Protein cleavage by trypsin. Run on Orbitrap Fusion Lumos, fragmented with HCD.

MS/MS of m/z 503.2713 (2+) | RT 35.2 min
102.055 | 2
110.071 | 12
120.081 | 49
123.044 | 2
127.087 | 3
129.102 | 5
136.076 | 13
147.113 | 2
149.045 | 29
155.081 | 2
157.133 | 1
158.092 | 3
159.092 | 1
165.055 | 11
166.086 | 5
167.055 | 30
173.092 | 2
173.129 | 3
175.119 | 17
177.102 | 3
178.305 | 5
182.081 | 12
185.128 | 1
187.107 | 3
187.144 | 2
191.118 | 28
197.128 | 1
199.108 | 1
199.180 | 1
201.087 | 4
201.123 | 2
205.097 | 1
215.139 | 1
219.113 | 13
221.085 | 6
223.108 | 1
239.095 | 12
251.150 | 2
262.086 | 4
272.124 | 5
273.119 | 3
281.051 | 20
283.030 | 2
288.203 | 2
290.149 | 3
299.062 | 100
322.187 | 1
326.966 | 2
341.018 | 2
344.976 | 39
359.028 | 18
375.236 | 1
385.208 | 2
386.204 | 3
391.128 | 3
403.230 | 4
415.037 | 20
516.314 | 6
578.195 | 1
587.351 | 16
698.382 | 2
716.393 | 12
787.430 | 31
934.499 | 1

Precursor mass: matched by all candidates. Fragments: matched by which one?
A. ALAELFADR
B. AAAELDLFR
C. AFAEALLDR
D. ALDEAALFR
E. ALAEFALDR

AFAEALLDR, listed as C. The b and y ion matches total 6 for A, 3 for B, 9 for C, 4 for D and 7 for E.

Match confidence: high, 99%
Fragment annotation:
- immonium E, 102.055
- immonium F, 120.081
- y(1)-NH3, 158.092
- y(1), 175.119
- a(2), 191.118
- b(2), 219.113
- internal AEA, 272.124
- y(2)-NH3, 273.119
- b(3), 290.149
- internal AEAL, 385.208
- y(3)-NH3, 386.204
- y(3), 403.230
- y(4), 516.314
- y(5), 587.351
- b(7)-H2O, 698.382
- b(7), 716.393
- y(7), 787.430
- y(8), 934.499